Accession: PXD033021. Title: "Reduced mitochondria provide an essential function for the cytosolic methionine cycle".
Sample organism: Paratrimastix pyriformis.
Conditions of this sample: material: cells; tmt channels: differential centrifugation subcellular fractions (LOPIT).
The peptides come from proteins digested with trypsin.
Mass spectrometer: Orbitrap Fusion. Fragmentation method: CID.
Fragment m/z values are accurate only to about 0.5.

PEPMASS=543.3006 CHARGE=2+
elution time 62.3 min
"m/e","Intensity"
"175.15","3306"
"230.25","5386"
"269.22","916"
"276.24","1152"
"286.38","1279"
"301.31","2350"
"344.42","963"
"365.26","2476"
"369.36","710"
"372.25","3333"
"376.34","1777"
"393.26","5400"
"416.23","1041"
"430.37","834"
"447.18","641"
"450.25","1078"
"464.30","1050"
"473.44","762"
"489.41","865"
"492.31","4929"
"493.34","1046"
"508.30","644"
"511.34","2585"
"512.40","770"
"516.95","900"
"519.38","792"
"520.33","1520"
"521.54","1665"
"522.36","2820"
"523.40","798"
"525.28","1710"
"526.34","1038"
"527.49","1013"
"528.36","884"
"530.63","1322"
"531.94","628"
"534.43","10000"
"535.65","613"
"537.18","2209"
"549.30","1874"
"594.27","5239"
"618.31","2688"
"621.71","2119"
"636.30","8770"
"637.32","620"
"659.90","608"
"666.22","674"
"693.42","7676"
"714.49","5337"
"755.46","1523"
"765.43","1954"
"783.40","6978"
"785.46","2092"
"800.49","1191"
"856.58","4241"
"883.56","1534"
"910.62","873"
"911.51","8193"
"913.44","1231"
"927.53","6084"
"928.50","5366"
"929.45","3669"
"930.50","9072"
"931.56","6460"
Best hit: [TMT6plex]-YVGSFQR (confidence 99%)
Formula: C47[13C]4H77N12[15N]O13
Theoretical neutral mass: 1084.5868 Da
Share of listed intensity explained: 47%
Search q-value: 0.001
Protein's organism: Paratrimastix pyriformis
Order taken from the database: none
Assignments: 175.15 (y(1)) | 269.22 (y(4)²⁺) | 365.26 (a(1)) | 393.26 (b(1)) | 450.25 (y(3)) | 464.30 (a(2)) | 492.31 (b(2)) | 493.34 (b(2) isotope) | 519.38 (y(4)-H2O) | 534.43 (precursor-H2O²⁺) | 537.18 (y(4)) | 549.30 (b(3)) | 594.27 (y(5)) | 618.31 (b(4)-H2O) | 636.30 (b(4)) | 637.32 (b(4) isotope) | 693.42 (y(6)) | 755.46 (a(5)) | 765.43 (b(5)-H2O) | 783.40 (b(5)) | 911.51 (b(6))